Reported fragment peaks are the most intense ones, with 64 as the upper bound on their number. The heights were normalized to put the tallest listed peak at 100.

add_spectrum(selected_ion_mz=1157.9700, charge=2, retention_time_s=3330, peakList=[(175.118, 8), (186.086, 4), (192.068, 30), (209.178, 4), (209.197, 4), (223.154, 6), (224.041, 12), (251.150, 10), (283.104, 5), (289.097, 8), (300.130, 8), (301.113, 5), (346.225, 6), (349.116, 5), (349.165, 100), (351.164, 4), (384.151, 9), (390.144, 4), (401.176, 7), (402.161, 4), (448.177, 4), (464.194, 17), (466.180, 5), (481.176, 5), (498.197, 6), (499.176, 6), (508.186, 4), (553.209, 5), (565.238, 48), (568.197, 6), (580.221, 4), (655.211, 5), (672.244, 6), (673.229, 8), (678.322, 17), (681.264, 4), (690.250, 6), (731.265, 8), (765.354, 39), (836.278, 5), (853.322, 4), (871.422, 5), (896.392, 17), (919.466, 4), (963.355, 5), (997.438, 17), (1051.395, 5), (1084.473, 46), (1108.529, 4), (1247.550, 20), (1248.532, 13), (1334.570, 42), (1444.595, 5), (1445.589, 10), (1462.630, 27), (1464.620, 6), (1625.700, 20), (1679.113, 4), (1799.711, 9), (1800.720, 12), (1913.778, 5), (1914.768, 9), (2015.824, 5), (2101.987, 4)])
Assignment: N(deam)GQTNC(pam)YQSYSTMSITDC(pam)R
Probability correct: 0.75
Runners-up: NGQTN(deam)C(pam)YQSYSTMSITDC(pam)R, probability 0.20; NGQ(deam)TNC(pam)YQSYSTMSITDC(pam)R, probability 0.05
The doubt is over which residue is modified.
From protein: Ribonuclease pancreatic (RNASE1, P61823)
Organism: Bos taurus
Fragment annotation, assuming the first: 175.118 (y1) | 349.165 (y2) | 464.194 (y3) | 565.238 (y4) | 678.322 (y5) | 765.354 (y6) | 896.392 (y7) | 997.438 (y8) | 1084.473 (y9) | 1334.570 (y11) | 1462.630 (y12) | 1625.700 (y13) | 1913.778 (y15) | 301.113 (b3) | 402.161 (b4) | 690.250 (b6) | 1445.589 (y12-NH3) | 283.104 (b3-H2O) | 384.151 (b4-H2O) | 498.197 (b5-H2O) | 499.176 (b5-NH3) | 672.244 (b6-H2O) | 673.229 (b6-NH3) | 836.278 (b7-NH3) | 963.355 (b8-H2O) | 186.086 (int GQ) | 289.097 (int NC(pam)) | 390.144 (int TNC(pam)) | 401.176 (int GQTN) | 553.209 (int TNC(pam)Y) | 580.221 (int NC(pam)YQ) | 1914.768 (y15 iso1)

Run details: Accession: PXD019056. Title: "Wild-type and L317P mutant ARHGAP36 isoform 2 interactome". The sample analysed here came from Mus musculus. Recorded for this sample: strain: NIH-3T3; material: fibroblast cells; treatment: retroviral transduction of ARHGAP36-LAP; time: 24 hours after transduction; medium: DMEM with 10% calf serum; extract: LAP tandem affinity purification (anti-GFP and S-protein beads), on-bead digest. Cleaved with trypsin.